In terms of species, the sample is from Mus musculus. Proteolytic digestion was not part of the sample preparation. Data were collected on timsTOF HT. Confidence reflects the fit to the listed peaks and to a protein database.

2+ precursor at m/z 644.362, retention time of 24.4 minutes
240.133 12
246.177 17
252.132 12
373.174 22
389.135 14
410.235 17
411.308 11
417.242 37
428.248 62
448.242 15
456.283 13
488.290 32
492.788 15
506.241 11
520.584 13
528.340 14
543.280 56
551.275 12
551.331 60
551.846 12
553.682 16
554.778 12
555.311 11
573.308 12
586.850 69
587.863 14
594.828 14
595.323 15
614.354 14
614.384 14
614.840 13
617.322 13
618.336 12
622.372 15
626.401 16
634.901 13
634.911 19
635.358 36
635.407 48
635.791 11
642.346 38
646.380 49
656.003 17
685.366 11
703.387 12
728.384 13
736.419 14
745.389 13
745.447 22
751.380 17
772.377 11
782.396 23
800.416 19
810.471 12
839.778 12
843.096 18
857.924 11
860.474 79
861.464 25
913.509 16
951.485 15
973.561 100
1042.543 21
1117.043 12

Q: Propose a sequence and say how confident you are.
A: DAKLDVGTIEKV (99%)

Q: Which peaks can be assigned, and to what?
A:
973.561 y9
860.474 y8
586.850 y11 2+
428.248 b4
551.331 y10 2+
543.280 b5
646.380 y6
642.346 b6
635.358 p-H2O 2+
373.174 internal DVGT
745.447 y7
1042.543 b10
800.416 b8
913.509 b9
614.354 a6
456.283 internal KLDV

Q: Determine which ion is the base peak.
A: m/z: 973.561 | Ion: y9 | Description: the last 9 residues (LDVGTIEKV), charge 1+